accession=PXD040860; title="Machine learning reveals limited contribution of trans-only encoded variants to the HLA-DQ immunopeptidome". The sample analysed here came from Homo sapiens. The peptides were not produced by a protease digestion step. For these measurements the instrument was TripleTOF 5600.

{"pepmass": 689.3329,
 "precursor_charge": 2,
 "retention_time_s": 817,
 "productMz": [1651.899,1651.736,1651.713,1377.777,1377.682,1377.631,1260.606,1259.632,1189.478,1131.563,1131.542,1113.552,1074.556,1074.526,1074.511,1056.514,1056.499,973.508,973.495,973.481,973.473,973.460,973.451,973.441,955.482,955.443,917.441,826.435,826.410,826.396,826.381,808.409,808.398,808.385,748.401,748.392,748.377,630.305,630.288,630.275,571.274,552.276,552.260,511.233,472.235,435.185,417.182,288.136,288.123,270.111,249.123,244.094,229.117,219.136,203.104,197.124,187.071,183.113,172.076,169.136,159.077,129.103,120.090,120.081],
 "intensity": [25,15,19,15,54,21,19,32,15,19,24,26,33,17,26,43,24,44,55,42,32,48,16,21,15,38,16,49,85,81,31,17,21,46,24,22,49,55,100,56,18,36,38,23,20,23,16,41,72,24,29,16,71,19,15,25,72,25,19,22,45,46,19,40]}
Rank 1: GNDGKGTPVFTGEV (0.90)
Mods: none
Chemical formula: C59H92N16O22
Bonds covered: 6 of 13
From protein: Cation-independent mannose-6-phosphate receptor (IGF2R, P11717)
Position in protein: 439-452
Organism: Homo sapiens
Observed mass: 1376.651 Da
Stretches of unproven order: G1-T7, P8-V9
What each peak is: 120.081 (immonium F), 229.117 (y2-H2O), 270.111 (internal TGE-H2O), 288.123 (internal TGE), 511.233 (b6-H2O), 552.260 (y5), 630.288 (b7), 748.392 (y7), 808.398 (b9-H2O), 826.410 (b9), 955.482 (b10-H2O), 973.473 (b10), 1056.514 (b11-H2O), 1074.526 (b11), 1074.556 (y11-NH3), 1113.552 (b12-H2O), 1131.542 (b12), 1260.606 (b13)